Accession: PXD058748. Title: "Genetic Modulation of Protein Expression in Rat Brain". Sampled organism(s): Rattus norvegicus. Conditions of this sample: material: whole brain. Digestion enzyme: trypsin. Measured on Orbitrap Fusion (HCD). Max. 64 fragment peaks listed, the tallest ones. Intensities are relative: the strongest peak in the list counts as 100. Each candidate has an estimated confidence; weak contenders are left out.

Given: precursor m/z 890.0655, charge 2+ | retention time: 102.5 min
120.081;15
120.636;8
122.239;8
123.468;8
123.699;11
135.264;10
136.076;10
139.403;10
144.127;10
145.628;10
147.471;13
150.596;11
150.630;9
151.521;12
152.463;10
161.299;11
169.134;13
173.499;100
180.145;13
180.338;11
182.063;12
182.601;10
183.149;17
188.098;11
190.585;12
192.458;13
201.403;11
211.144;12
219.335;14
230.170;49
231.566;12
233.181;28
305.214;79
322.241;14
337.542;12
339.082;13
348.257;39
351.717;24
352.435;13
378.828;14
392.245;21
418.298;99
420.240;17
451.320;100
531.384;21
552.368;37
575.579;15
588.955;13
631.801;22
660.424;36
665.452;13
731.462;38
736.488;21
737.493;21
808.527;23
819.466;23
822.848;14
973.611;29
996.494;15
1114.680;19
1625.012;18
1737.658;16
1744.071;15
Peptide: (tmtpro)-LLEALQAALTK(tmtpro), very strong
PTMs: a TMTpro tag on the N-terminus and a TMTpro tag on K11
Chemical formula: C69[13C]14H145N15[15N]4O22
Theoretical neutral mass: 1778.1163 Da
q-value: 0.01
Protein: Paladin (Pald1, D3ZCT5)
Position in protein: 642-652
Organism: Rattus norvegicus
Observed mass: 1778.116 Da
Residues the ladder does not order: L5-A7
Fragment annotation:
120.081;15 none
120.636;8 none
122.239;8 none
123.468;8 none
123.699;11 none
135.264;10 none
136.076;10 none
139.403;10 none
144.127;10 none
145.628;10 none
147.471;13 none
150.596;11 none
150.630;9 none
151.521;12 none
152.463;10 none
161.299;11 none
169.134;13 none
173.499;100 none
180.145;13 none
180.338;11 none
182.063;12 none
182.601;10 none
183.149;17 none
188.098;11 none
190.585;12 none
192.458;13 none
201.403;11 none
211.144;12 none
219.335;14 none
230.170;49 none
231.566;12 none
233.181;28 none
305.214;79 intact tag
322.241;14 none
337.542;12 none
339.082;13 none
348.257;39 none
351.717;24 none
352.435;13 none
378.828;14 none
392.245;21 none
418.298;99 b1
420.240;17 none
451.320;100 y1
531.384;21 b2
552.368;37 y2
575.579;15 none
588.955;13 none
631.801;22 none
660.424;36 b3
665.452;13 y3
731.462;38 b4
736.488;21 y4
737.493;21 none
808.527;23 none
819.466;23 none
822.848;14 none
973.611;29 none
996.494;15 none
1114.680;19 b8
1625.012;18 none
1737.658;16 none
1744.071;15 none